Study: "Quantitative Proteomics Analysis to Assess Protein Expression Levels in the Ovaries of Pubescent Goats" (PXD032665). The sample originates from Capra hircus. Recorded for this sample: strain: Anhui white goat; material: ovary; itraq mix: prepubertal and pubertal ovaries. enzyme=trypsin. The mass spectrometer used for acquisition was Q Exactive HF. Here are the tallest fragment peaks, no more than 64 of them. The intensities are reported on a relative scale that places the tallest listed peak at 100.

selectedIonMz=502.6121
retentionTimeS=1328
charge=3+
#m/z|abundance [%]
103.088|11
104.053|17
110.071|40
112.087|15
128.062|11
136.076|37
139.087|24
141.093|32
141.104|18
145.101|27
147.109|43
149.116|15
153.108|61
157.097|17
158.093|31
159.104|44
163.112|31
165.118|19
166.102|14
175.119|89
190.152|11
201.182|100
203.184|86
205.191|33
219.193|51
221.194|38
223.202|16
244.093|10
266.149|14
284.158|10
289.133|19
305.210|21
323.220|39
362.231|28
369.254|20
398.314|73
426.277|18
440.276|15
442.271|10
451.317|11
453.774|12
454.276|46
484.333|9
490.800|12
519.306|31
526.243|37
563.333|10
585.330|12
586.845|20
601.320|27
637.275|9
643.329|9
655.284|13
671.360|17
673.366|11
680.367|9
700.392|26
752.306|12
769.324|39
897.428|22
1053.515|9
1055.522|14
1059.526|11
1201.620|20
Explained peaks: 175.119 = y(1) +R; 526.243 = y(4) +GYM; 655.284 = y(5) +E; 769.324 = y(6) +N; 369.254 = b(1)²⁺ +(itraq8)-K(itraq8); 426.277 = b(2)²⁺ +N; 490.800 = b(3)²⁺ +E; 519.306 = b(4)²⁺ +G; 158.093 = y(1)-NH3; 289.133 = y(2)-NH3; 637.275 = y(5)-H2O; 752.306 = y(6)-NH3; 104.053 = imm M; 112.087 = imm R-NH3; 136.076 = imm Y; 305.210 = cleaved tag
Best hit: (itraq8)-K(itraq8)NEGYMR
Est. probability: 0.98
Mods: an iTRAQ 8-plex tag on the N-terminus and an iTRAQ 8-plex tag on K1; Elemental formula: C51[13C]14H108N18[15N]2O18S; Calculated mass: 1504.8282 Da; Matched intensity: 25%; Bond coverage: 5 of 6; Measured neutral mass: 1504.814 Da